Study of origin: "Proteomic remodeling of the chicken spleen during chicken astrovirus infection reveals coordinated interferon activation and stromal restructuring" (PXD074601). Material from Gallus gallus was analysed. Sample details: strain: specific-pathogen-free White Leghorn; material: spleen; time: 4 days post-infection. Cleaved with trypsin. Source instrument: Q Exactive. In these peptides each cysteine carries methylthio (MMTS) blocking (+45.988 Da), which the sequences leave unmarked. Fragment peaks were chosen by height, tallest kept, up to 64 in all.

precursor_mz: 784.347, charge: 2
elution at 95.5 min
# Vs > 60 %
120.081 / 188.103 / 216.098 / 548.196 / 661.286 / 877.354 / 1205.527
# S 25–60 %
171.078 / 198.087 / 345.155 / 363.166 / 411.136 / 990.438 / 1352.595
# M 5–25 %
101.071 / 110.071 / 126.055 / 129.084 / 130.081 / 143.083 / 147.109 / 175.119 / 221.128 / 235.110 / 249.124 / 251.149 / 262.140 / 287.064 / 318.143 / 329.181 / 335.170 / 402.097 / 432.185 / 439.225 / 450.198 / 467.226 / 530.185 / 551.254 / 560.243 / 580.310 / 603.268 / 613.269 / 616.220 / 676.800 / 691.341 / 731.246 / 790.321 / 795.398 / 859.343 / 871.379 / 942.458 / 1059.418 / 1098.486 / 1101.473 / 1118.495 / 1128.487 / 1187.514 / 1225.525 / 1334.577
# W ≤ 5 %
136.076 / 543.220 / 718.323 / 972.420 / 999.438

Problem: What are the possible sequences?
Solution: NTFSQLSELHCDK, 0.99

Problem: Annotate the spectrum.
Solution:
mz,ion
262.140,y2
411.136,y3
548.196,y4
790.321,y6
877.354,y7
990.438,y8
1118.495,y9
1205.527,y10
603.268,y10++
1352.595,y11
676.800,y11++
216.098,b2
363.166,b3
450.198,b4
691.341,b6
530.185,y4-H2O
859.343,y7-H2O
972.420,y8-H2O
1101.473,y9-NH3
1187.514,y10-H2O
1334.577,y11-H2O
718.323,y12-H2O++
198.087,b2-H2O
345.155,b3-H2O
432.185,b4-H2O
560.243,b5-H2O
188.103,a2
335.170,a3
221.128,int TF-CO
249.124,int TF
251.149,int LH
287.064,int HC
329.181,int SQL
467.226,int SELH
101.071,imm Q
110.071,imm H
120.081,imm F

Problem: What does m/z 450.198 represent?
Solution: The peak at m/z 450.198 is the ion b4, which here means the first 4 residues (NTFS), charge 1+.

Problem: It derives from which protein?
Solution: Hemoglobin subunit beta (HBB, P02112), residues 84 to 96 (shared; other genes: 1).

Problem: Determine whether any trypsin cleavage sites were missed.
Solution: There are none.

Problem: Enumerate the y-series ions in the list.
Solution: y2, y3, y4, y6, y7, y8, y9, y10 and y11.